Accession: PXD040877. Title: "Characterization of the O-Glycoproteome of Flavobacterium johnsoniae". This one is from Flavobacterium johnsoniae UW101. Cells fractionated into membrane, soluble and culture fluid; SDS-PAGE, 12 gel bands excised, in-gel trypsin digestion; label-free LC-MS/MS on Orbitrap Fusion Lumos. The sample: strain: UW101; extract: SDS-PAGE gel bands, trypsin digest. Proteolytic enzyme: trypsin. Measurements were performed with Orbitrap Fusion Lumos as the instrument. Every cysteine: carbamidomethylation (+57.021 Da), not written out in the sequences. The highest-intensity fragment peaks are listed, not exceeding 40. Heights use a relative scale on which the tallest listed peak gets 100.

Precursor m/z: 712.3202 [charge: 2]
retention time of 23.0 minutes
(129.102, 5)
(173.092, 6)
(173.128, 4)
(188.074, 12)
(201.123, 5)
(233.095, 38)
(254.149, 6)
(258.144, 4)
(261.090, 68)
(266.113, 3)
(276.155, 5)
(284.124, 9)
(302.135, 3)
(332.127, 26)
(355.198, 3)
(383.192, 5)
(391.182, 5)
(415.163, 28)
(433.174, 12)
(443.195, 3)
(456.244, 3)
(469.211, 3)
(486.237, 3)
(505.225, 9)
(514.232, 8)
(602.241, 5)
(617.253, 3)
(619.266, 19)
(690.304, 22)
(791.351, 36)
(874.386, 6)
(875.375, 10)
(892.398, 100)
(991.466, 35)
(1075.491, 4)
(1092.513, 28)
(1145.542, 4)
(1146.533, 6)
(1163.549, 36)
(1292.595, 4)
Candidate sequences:
* MEATVTTANNDEK (prob. 0.99)
Modifications: none
Calculated monoisotopic mass: 1422.6297 Da
Precursor mass error: -2.7 ppm
Protein: Cytochrome c oxidase, subunit III (Fjoh_1660, A5FJD2)
Location: 1-13
Organism: Flavobacterium johnsoniae
Observed mass: 1422.626 Da
Interpreted peaks:
(129.102, 5) y1-H2O
(173.092, 6) internal AT
(173.128, 4) internal TV-CO
(188.074, 12) n/a
(201.123, 5) internal TV
(233.095, 38) a2
(254.149, 6) n/a
(258.144, 4) y2-H2O
(261.090, 68) b2
(266.113, 3) n/a
(276.155, 5) y2
(284.124, 9) internal EAT-H2O
(302.135, 3) internal EAT
(332.127, 26) b3
(355.198, 3) n/a
(383.192, 5) n/a
(391.182, 5) y3
(415.163, 28) b4-H2O
(433.174, 12) b4
(443.195, 3) n/a
(456.244, 3) n/a
(469.211, 3) n/a
(486.237, 3) n/a
(505.225, 9) y4
(514.232, 8) b5-H2O
(602.241, 5) y5-NH3
(617.253, 3) n/a
(619.266, 19) y5
(690.304, 22) y6
(791.351, 36) y7
(874.386, 6) y8-H2O
(875.375, 10) y8-NH3
(892.398, 100) y8
(991.466, 35) y9
(1075.491, 4) y10-NH3
(1092.513, 28) y10
(1145.542, 4) y11-H2O
(1146.533, 6) y11-NH3
(1163.549, 36) y11
(1292.595, 4) y12